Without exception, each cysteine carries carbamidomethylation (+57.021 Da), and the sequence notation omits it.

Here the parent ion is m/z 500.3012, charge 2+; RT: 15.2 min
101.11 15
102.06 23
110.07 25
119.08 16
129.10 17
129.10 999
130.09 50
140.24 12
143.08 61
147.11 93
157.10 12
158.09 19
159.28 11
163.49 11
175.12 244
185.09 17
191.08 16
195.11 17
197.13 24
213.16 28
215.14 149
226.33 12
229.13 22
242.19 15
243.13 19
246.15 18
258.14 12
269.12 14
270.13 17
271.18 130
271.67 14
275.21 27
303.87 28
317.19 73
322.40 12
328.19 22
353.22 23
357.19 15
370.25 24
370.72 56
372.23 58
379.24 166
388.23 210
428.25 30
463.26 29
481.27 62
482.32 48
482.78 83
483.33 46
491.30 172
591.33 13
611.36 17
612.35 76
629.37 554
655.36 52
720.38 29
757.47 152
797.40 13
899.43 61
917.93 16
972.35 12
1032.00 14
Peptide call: ELKQLAAAR
Certainty: 0.99
PTMs: none
Chemical formula: C43H78N14O13
Calculated mass: 998.5873 Da
Precursor mass error: +0.6 ppm
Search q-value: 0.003
Protein match: Spectrin alpha chain, non-erythrocytic 1 (SPTAN1, Q13813)
Organism: Homo sapiens
Precursor neutral mass: 998.588 Da
Annotation: immonium K (101.11), a1 (102.06), internal-AA (143.08), y1-17 (158.09), y1 (175.12), a2 (215.14), y2-17 (229.13), internal-LK (242.19), b2 (243.13), y2 (246.15), y3 (317.19), b3-18 (353.22), internal-LKQ (370.25), y7-17^2 (370.72), y7^2 (379.24), y4 (388.23), b4-18 (481.27), internal-LKQL (483.33), precursor-18^2 (491.30), y6-17 (612.35), y6 (629.37), y7 (757.47)

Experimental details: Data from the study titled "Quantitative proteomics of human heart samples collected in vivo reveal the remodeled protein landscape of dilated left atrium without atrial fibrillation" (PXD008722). Source species: Homo sapiens. Sample details: material: right atrium biopsy; clinical group: mitral valve regurgitation; fraction: 5. Cleaved with trypsin. Precursors were fragmented using HCD; instrument: Q Exactive.